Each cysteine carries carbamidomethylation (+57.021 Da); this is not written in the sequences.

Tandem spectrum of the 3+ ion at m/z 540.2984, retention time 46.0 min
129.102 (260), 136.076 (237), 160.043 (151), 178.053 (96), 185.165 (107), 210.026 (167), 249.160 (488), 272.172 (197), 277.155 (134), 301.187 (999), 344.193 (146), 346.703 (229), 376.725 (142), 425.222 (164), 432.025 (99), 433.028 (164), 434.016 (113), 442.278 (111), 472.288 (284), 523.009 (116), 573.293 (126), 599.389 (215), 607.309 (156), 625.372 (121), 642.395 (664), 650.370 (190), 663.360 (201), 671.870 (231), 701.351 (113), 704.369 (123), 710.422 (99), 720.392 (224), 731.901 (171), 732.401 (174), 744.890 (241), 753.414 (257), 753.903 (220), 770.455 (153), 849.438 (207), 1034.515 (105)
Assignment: IYKDSIEQGLK(carb)PGK
Conf.: 0.85
Mods: carbamylation on K11
Elemental formula: C72H119N19O23
Monoisotopic mass: 1617.8726 Da
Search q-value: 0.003
Source protein: Ketol-acid reductoisomerase (NADP(+)) (ilvC, Q3ZXI2)
Residues: 89-102
Organism: Dehalococcoides mccartyi
Order not shown by the fragments: I1-Y2, K3-S5, P12-K14
Fragment annotation:
301.187 y(3)
642.395 y(6)
249.160 a(2)
472.288 y(4)
129.102 y(1)-H2O
744.890 y(13)-NH3^2
136.076 immonium Y
671.870 y(12)^2
720.392 b(6)
849.438 b(7)
663.360 y(12)-NH3^2
425.222 b(7)^2
607.309 b(5)
770.455 y(7)
277.155 b(2)
625.372 y(6)-NH3
1034.515 b(9)

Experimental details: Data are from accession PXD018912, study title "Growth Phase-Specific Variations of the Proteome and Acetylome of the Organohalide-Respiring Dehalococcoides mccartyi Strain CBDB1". The sample is from Dehalococcoides mccartyi CBDB1. Recorded for this sample: strain: CBDB1; material: cells; medium: carbonate-buffered synthetic medium with acetate, hydrogen and 1,2,3-trichlorobenzene. The protease used was trypsin.